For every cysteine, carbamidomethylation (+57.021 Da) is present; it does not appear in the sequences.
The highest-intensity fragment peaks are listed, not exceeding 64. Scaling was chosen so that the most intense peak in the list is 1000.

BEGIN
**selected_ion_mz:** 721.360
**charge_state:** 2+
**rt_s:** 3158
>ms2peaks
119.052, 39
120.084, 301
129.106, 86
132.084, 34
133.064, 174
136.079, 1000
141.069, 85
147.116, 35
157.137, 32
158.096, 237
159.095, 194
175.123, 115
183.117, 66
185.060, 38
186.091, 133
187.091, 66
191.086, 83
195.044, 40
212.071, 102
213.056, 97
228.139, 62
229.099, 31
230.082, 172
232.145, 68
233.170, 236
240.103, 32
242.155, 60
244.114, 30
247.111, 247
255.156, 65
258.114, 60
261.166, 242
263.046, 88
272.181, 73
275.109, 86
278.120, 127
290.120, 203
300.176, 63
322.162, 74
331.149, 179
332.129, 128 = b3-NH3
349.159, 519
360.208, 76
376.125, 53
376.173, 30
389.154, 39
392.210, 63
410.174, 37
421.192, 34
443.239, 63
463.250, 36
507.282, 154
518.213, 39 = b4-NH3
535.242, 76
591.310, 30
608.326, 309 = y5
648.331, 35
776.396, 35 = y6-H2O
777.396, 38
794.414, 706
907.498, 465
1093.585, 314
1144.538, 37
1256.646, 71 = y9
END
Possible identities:
#1 NAYWLWTFQGR [60%]

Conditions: This one is from Homo sapiens. Ion dissociation was performed by HCD.